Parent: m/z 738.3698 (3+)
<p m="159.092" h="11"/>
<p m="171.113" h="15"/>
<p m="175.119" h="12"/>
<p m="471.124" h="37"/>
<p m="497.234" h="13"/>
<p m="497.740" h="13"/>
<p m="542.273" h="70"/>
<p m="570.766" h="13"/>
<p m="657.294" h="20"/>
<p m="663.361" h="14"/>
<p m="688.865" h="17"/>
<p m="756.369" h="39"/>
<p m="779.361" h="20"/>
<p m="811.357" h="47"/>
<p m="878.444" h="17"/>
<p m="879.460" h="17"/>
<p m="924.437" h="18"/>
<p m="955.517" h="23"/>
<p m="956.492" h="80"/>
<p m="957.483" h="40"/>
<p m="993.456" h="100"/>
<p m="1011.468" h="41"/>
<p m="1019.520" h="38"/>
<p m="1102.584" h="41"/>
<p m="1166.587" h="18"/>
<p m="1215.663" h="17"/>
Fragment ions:
175.119,y1 +R
542.273,y4 +GYF
657.294,y5 +D
756.369,y6 +V
956.492,y8 +SL
171.113,b1 +(+57.02)-L
811.357,b7
924.437,b8 +L
1011.468,b9 +S
993.456,b9-H2O
497.234,b9-H2O++
570.766,b10-H2O++
497.740,b9-H2O++ isotope
Rank 1: (+57.02)-LSSHEEALSFVSLVDGYFR, 0.70 or LSSH(+57.02)EEALSFVSLVDGYFR, 0.10 or other, 0.20

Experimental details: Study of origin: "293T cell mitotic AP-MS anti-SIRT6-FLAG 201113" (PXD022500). Species: Homo sapiens. Sample details: strain: HEK293T; material: cells; treatment: paclitaxel (mitotic arrest); time: mitosis; medium: DMEM with 10% fetal bovine serum; extract: anti-FLAG immunoprecipitation, in-gel digest. Peptides were produced with trypsin as the protease. Instrument used: Q Exactive HF. Fragmentation used: HCD.